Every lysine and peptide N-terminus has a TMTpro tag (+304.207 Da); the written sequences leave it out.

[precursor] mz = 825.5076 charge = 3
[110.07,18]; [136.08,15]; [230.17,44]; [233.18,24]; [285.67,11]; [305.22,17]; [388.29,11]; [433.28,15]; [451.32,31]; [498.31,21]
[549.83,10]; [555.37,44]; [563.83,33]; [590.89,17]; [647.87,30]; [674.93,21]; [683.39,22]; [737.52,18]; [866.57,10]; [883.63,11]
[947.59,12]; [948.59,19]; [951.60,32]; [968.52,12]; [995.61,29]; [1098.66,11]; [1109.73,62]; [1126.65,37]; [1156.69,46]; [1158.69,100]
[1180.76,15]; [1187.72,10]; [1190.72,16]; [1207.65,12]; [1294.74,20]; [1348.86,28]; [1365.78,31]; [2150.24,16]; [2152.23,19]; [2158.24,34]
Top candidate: KEEMPAAPEKK (99%)
PTMs: only the fixed ones
Monoisotopic mass: 2473.4721 Da
Precursor error: +11.7 ppm
Intensity explained: 52%
Backbone bonds with an ion: 8 of 10
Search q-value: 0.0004
From protein: Neurofilament heavy polypeptide (Nefh, P19246)
Residues: 1011-1021
Assignments: intact tag at 305.22; y1 at 451.32; b3(2+) at 498.31; y4(2+) at 555.37; b4(2+) at 563.83; y5(2+) at 590.89; b6(2+) at 647.87; y7(2+) at 674.93; b7(2+) at 683.39; b1 at 737.52; b2 at 866.57; y2 at 883.63; b3 at 995.61; a4 at 1098.66; y4 at 1109.73; b4 at 1126.65; y5 at 1180.76; b6 at 1294.74; y7 at 1348.86; b7 at 1365.78

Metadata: Sampled organism(s): Mus musculus. Sample details: material: whole brain. The peptides result from digestion with trypsin. Peptides were fragmented with HCD and the spectra were recorded on Q Exactive HF-X.